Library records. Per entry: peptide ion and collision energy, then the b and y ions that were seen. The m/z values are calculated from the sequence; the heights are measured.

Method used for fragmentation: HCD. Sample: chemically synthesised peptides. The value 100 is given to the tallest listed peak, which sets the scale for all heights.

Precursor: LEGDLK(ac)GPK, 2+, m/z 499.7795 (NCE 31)
147.113 = 1 [y1], 243.134 = 21 [b2], 244.166 = 4 [y2], 300.155 = 1 [b3], 301.187 = 19 [y3], 415.182 = 1 [b4], 471.293 = 9 [y4], 584.377 = 13 [y5], 699.404 = 5 [y6], 756.425 = 100 [y7],
885.468 = 41 [y8]

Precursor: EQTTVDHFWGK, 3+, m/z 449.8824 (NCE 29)
147.113 = 30 [y1], 204.134 = 53 [y2], 258.108 = 9 [b2], 269.145 = 1 [y4^2], 337.674 = 43 [y5^2], 390.214 = 59 [y3], 395.188 = 83 [y6^2], 444.722 = 100 [y7^2], 495.246 = 94 [y8^2], 537.282 = 71 [y4],
545.769 = 66 [y9^2], 674.341 = 43 [y5], 789.368 = 85 [y6], 888.436 = 47 [y7], 989.484 = 9 [y8]

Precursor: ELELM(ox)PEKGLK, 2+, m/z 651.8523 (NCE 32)
147.113 = 13 [y1], 243.134 = 34 [b2], 260.197 = 3 [y2], 317.218 = 12 [y3], 336.208 = 2 [y6^2], 372.177 = 24 [b3], 409.726 = 6 [y7^2], 445.313 = 16 [y4], 466.268 = 8 [y8^2], 485.261 = 6 [b4],
530.789 = 9 [y9^2], 574.356 = 3 [y5], 587.331 = 6 [y10^2], 632.296 = 3 [b5], 671.409 = 100 [y6], 818.444 = 23 [y7], 931.528 = 16 [y8], 1060.571 = 13 [y9], 1156.592 = 2 [b10]

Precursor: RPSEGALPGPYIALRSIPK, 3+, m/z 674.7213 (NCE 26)
147.113 = 8 [y1], 244.166 = 60 [y2], 563.288 = 4 [b11^2], 579.356 = 12 [y10^2], 598.294 = 8 [b6], 656.393 = 40 [y12^2], 711.378 = 52 [b7], 713.467 = 8 [y6], 784.504 = 16 [y7], 833.457 = 8 [b16^2],
865.453 = 20 [b9], 889.999 = 100 [b17^2], 897.588 = 8 [y8], 1125.569 = 4 [b11], 1214.726 = 4 [y11]

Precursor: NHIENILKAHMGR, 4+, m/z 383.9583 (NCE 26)
175.119 = 4 [y1], 182.094 = 3 [y3^2], 232.140 = 14 [y2], 247.622 = 2 [b4^2], 250.624 = 10 [y4^2], 252.109 = 33 [b2], 271.490 = 8 [y7^3], 286.142 = 16 [y5^2], 304.643 = 2 [b5^2], 309.185 = 8 [y8^3],
350.190 = 55 [y6^2], 361.185 = 1 [b6^2], 363.181 = 30 [y3], 365.193 = 25 [b3], 390.884 = 5 [b10^3], 406.732 = 100 [y7^2], 427.908 = 9 [y11^3], 463.274 = 15 [y8^2], 473.594 = 6 [y12^3], 494.236 = 25 [b4],
500.240 = 21 [y4], 517.293 = 1 [b9^2], 520.295 = 19 [y9^2], 571.277 = 53 [y5], 584.816 = 10 [y10^2], 585.823 = 5 [b10^2], 608.279 = 52 [b5], 699.372 = 10 [y6], 721.363 = 11 [b6], 812.456 = 2 [y7],
834.447 = 1 [b7]

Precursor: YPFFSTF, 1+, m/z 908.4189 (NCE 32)
166.086 = 7 [y1], 261.123 = 100 [b2], 267.134 = 14 [y2], 408.192 = 75 [b3], 501.234 = 5 [y4], 555.260 = 35 [b4], 642.292 = 11 [b5], 745.356 = 24 [y6]